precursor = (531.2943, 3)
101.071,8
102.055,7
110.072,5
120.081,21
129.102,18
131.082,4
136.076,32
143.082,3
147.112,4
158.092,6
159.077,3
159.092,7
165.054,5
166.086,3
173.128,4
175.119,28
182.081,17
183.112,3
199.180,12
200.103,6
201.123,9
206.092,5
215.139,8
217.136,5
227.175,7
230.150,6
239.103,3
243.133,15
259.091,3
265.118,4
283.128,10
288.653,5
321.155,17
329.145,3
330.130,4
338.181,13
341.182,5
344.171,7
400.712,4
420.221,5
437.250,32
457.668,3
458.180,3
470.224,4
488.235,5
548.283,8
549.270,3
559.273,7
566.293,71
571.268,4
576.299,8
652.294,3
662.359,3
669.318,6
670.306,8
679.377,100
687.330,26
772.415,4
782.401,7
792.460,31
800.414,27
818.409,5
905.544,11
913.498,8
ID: TKEEAQLLLEVYR, 99%
Chemical formula: C71H118N18O23; Precursor error: -0.4 ppm; Explained intensity: 77%; Bonds covered: 10 of 12; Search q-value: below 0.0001; Protein: Putative peptidyl-prolyl cis-trans isomerase dodo (dod, P54353); Position in protein: 84-96
Explained peaks: 101.071 -> imm Q; 102.055 -> imm E; 136.076 -> imm Y; 158.092 -> y1-NH3; 175.119 -> y1; 199.180 -> int. LL-CO; 200.103 -> int. AQ; 215.139 -> int. LE-CO; 227.175 -> int. LL; 230.150 -> b2; 243.133 -> int. LE; 259.091 -> int. EE; 321.155 -> y2-NH3; 329.145 -> int. EAQ; 330.130 -> int. EEA; 338.181 -> y2; 341.182 -> b3-H2O; 344.171 -> b6++; 400.712 -> b7++; 420.221 -> y3-NH3; 437.250 -> y3; 470.224 -> b4-H2O; 488.235 -> b4; 548.283 -> y4-H2O; 549.270 -> y4-NH3; 559.273 -> b5; 566.293 -> y4; 669.318 -> b6-H2O; 670.306 -> b6-NH3; 679.377 -> y5; 687.330 -> b6; 772.415 -> a7; 782.401 -> b7-H2O; 792.460 -> y6; 800.414 -> b7; 905.544 -> y7; 913.498 -> b8

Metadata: Organism of origin: Drosophila melanogaster. Digestion protease: trypsin. How were the spectra acquired? On Q Exactive, using HCD.